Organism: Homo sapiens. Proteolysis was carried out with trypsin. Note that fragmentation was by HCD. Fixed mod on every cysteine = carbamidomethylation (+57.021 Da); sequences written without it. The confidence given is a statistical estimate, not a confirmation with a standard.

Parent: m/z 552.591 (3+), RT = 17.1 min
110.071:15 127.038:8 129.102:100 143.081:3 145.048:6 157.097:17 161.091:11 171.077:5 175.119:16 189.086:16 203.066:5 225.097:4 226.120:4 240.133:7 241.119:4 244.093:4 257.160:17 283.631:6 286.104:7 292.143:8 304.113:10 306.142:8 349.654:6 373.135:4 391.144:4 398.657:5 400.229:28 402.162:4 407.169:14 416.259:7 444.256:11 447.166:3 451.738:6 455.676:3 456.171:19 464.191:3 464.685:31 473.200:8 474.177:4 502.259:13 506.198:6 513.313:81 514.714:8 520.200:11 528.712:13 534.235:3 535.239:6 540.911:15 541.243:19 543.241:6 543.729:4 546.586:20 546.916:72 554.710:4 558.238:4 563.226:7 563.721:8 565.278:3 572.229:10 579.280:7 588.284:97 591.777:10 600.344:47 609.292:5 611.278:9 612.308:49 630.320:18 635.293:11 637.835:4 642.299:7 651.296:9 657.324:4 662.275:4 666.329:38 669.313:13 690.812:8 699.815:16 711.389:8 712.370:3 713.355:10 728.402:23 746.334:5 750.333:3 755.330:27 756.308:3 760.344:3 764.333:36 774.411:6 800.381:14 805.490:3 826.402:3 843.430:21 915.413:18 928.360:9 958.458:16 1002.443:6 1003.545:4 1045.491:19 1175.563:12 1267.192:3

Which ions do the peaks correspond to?
y1 +R = 175.119, y3 +QI = 416.259, y4 +P = 513.313, y4^2+ = 257.160, y5 +S = 600.344, y6 +Q = 728.402, y7 +D = 843.430, y8 +N(deam) = 958.458, y9 +S = 1045.491, y10^2+ +H = 591.777, y11^2+ +S = 635.293, y12^2+ +E = 699.815, y13^2+ +E = 764.333, b5 = 611.278, b5^2+ = 306.142, b6^2+ +S = 349.654, b7^2+ +N(deam) = 407.169, b8 +D = 928.360, b8^2+ = 464.685, b9^2+ +Q = 528.712, b10^2+ +S = 572.229, y7-NH3 = 826.402, y12-H2O^2+ = 690.812, y13-H2O^2+ = 755.330, b2-H2O = 240.133, b2-NH3 = 241.119, b7-NH3^2+ = 398.657, b8-H2O^2+ = 455.676, b8-NH3^2+ = 456.171, b9-NH3^2+ = 520.200, b10-H2O^2+ = 563.226, b10-NH3^2+ = 563.721, precursor-H2O^3+ = 546.586, precursor-NH3^3+ = 546.916, internal-SN(deam) = 203.066, internal-SH = 225.097, internal-PQ = 226.120, internal-DQ = 244.093, imm. H = 110.071

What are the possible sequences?
KEESHSN(deam)DQSPQIR
Match probability: 99%